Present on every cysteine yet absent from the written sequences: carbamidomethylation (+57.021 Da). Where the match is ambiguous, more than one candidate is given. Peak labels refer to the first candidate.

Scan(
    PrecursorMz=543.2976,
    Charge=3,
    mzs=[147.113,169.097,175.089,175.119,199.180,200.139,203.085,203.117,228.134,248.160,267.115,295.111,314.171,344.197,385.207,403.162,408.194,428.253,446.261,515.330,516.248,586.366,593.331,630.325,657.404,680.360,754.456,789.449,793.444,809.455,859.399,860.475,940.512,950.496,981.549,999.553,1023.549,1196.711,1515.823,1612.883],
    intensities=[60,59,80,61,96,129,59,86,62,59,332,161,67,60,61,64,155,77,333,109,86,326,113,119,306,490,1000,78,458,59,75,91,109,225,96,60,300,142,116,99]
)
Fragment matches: 754.456 (y7) | 586.366 (y5) | 657.404 (y6) | 515.330 (y4) | 981.549 (y10-H2O) | 516.248 (b5) | 175.089 (a2) | 428.253 (y8^2+) | 314.171 (int. AEI) | 403.162 (b4) | 385.207 (int. AAEI) | 175.119 (y1) | 999.553 (y10) | 203.085 (b2)
Candidates, best first:
1) MAAEILSGTPAAVQLR - 99%
Chemical formula: C70H122N20O22S | Calculated mass: 1626.8763 Da | Mass error: -3.3 ppm | Share of listed intensity explained: 38% | Backbone bonds with an ion: 10 of 15 | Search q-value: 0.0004 | Protein match: Podocin (NPHS2, Q9NP85) | Position in protein: 307-322 | Taxon: Homo sapiens

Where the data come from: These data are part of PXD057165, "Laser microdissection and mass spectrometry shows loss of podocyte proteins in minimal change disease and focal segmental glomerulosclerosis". Taxonomy: Homo sapiens. Sample details: material: kidney glomeruli (laser-microdissected, FFPE biopsy); clinical group: membranous nephropathy. The sample was digested using trypsin. Instrument: Q Exactive.